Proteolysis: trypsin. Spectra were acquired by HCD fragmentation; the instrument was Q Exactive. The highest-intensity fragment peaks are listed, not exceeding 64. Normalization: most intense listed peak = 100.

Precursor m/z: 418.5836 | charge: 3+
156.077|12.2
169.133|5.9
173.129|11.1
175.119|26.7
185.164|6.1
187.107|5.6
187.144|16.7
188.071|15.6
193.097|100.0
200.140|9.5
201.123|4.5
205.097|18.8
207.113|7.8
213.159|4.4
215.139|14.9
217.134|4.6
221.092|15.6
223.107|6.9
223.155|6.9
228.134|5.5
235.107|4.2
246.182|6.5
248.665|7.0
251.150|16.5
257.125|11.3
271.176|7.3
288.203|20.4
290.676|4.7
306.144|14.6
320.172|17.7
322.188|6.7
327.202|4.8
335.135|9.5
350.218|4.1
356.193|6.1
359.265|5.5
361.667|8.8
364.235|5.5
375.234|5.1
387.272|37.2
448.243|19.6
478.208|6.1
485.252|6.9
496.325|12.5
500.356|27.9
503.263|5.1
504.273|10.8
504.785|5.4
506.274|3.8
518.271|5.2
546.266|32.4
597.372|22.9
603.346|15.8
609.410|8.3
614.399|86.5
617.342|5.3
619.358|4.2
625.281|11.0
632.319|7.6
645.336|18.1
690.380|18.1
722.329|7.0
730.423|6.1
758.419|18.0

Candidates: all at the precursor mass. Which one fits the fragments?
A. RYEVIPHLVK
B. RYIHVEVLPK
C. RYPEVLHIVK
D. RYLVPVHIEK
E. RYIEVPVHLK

The answer is RYPEVLHIVK, option C.

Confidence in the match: almost certain
Labelled peaks: 546.266 = b4, 448.243 = b7++, 645.336 = b5, 758.419 = b6, 320.172 = b2, 496.325 = y4, 609.410 = y5, 248.665 = y4++, 246.182 = y2, 730.423 = a6, 359.265 = y3, 504.785 = b8++, 617.342 = a5, 518.271 = a4